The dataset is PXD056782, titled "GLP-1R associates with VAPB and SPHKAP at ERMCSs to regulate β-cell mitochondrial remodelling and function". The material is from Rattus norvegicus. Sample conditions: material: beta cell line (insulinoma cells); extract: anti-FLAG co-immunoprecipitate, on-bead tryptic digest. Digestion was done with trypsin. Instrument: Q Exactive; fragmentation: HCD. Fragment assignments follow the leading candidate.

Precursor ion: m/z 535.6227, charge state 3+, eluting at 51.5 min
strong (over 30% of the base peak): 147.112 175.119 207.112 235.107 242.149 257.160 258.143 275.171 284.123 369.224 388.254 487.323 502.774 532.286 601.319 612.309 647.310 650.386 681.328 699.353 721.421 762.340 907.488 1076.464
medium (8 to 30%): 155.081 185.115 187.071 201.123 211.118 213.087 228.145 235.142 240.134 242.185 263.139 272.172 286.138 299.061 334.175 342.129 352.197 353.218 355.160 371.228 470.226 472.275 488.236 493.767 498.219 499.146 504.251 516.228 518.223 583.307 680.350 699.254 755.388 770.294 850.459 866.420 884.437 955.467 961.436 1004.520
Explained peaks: 147.112 [y1], 275.171 [y2], 388.254 [y3], 487.323 [y4], 650.386 [y5], 721.421 [y6], 850.459 [y7], 907.488 [y8], 502.774 [y9++], 242.185 [b2], 371.228 [b3], 472.275 [b4], 601.319 [b5], 755.388 [b7], 884.437 [b8], 955.467 [b9], 257.160 [y2-H2O], 258.143 [y2-NH3], 493.767 [y9-H2O++], 353.218 [b3-H2O], 583.307 [b5-H2O], 866.420 [b8-H2O], 155.081 [PG internal], 187.071 [GE internal], 207.112 [AY-CO internal], 235.107 [AY internal], 235.142 [YV-CO internal], 242.149 [IQ internal], 263.139 [YV internal], 284.123 [EPG internal], 334.175 [AYV internal], 355.160 [PGEA internal], 488.236 [KETE internal], 518.223 [PGEAY internal]
Putative peptide: LKETEPGEAYVIQK (secure, 99%)
Elemental formula: C72H117N17O24; Precursor mass error: +0.3 ppm; Explained intensity: 60%; Bonds covered: 12 of 13; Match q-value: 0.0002; Taxon: Rattus norvegicus; Precursor neutral mass: 1603.846 Da
Likely also present: ARPATDSFDDYPPR, 3+, precursor 536.59. Ions: 175.119 [y1], 228.145 [b2], 272.172 [y2], 369.224 [y3], 532.286 [y4], 612.309 [b6], 647.310 [y5], 762.340 [y6], 961.436 [b9], 1076.464 [b10]